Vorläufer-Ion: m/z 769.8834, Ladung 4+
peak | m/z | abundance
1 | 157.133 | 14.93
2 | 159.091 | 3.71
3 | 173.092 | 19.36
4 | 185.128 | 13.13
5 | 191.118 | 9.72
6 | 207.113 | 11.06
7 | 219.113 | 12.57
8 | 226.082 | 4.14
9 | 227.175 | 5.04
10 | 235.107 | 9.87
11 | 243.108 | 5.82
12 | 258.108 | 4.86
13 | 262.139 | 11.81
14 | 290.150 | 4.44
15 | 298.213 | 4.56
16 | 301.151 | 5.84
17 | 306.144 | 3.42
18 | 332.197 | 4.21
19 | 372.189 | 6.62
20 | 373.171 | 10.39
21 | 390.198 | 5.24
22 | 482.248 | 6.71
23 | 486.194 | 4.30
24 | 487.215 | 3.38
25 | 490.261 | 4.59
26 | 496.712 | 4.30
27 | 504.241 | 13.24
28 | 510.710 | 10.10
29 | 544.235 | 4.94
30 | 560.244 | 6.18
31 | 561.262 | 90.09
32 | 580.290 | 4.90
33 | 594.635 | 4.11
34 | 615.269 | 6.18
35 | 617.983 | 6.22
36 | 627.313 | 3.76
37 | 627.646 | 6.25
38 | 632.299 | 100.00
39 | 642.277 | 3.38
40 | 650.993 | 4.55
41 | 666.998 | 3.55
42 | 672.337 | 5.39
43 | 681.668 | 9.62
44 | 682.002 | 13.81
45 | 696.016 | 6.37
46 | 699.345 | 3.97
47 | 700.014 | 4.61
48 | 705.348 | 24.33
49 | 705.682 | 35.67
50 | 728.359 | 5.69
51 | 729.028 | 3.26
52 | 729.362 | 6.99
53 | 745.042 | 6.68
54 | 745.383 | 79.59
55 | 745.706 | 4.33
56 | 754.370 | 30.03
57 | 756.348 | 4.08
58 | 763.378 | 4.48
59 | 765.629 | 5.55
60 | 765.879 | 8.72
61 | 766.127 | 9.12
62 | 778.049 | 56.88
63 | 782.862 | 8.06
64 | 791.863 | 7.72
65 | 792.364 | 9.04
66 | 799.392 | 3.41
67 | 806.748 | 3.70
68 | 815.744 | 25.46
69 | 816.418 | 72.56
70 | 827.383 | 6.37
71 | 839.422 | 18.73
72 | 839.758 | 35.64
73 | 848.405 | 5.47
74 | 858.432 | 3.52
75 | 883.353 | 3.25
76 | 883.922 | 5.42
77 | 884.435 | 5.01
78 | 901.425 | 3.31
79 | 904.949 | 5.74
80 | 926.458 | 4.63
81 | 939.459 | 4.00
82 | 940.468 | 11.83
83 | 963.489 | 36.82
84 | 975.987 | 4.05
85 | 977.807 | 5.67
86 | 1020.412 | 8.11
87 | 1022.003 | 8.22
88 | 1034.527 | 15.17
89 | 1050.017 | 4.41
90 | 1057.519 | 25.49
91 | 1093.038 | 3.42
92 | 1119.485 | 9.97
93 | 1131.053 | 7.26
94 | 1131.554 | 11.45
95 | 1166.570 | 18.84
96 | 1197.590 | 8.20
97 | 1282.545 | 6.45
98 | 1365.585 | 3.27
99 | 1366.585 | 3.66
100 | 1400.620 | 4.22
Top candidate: TAQEGDHGSHVYTKALLAYAFALAGNQDK
Estimated confidence: 99%
Next best: none
Modifications: none
Formula: C136H206N38O44
Cleavages seen: 21 of 28
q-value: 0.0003
Annotation: 157.133 int(AL-CO), 173.092 b2, 185.128 int(AL), 191.118 int(AF-CO), 207.113 int(AY-CO), 219.113 int(AF), 227.175 int(LL), 235.107 int(AY), 243.108 int(NQ), 258.108 int(QE), 262.139 y2, 290.150 int(AFA), 298.213 int(ALL), 301.151 b3, 306.144 int(AYA), 332.197 int(FAL), 372.189 y3-H2O, 373.171 y3-NH3, 390.198 y3, 482.248 y9++, 487.215 b5, 504.241 y4, 510.710 b10++, 544.235 y5-NH3, 560.244 b11++, 561.262 y5, 615.269 y6-NH3, 627.313 b18+++, 627.646 b18+++ isotope, 632.299 y6, 681.668 b19+++, 682.002 b19+++ isotope, 705.348 b20+++, 705.682 b20+++ isotope, 728.359 y7-NH3, 745.383 y7, 754.370 b21+++, 756.348 b14++, 765.629 precursor-NH3++++, 765.879 precursor-NH3++++ isotope, 766.127 precursor-NH3++++ 2nd isotope, 778.049 b22+++, 782.862 b15-H2O++, 791.863 b15++, 792.364 b15++ isotope, 799.392 y8-NH3, 815.744 b23+++, 816.418 y8, 839.422 b24+++, 839.758 b24+++ isotope, 848.405 b16++, 858.432 b25+++, 883.353 b9, 904.949 b17++, 940.468 b18++, 963.489 y9, 1020.412 b10, 1022.003 b19++, 1034.527 y10, 1057.519 b20++, 1119.485 b11, 1131.053 b21++, 1131.554 b21++ isotope, 1166.570 b22++, 1197.590 y11, 1282.545 b12, 1365.585 b13-H2O, 1366.585 b13-H2O isotope

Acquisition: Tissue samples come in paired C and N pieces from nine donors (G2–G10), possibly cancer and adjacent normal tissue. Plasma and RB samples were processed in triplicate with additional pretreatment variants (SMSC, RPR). Sample conditions: material: plasma. Proteins were proteolysed with trypsin. Fragmentation technique: HCD.